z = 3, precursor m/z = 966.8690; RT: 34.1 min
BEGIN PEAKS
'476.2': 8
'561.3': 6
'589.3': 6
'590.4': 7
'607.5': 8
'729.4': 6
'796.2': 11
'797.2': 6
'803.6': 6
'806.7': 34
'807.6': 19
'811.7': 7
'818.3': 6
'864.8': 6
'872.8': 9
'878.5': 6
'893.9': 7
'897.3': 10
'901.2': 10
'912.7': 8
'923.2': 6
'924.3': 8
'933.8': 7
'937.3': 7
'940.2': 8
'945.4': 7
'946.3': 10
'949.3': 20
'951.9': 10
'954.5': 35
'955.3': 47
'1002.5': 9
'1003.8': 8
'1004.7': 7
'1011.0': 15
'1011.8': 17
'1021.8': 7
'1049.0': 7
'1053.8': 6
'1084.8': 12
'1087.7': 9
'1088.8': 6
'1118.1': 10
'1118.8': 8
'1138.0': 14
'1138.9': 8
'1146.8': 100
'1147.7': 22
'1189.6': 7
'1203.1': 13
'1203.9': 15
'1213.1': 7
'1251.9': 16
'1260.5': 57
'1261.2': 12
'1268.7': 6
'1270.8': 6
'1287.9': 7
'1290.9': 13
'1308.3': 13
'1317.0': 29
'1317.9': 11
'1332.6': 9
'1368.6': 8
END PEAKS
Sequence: unknown

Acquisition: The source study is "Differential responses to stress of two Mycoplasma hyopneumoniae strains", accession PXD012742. Species in the dataset: Mesomycoplasma hyopneumoniae J and Mesomycoplasma hyopneumoniae 7448. Recorded for this sample: strain: 7448; treatment: control (no stress). The proteins were cleaved with trypsin. Acquisition details: instrument LTQ Orbitrap Elite, fragmentation CID. The fragment scans are low resolution (about ±0.5 m/z).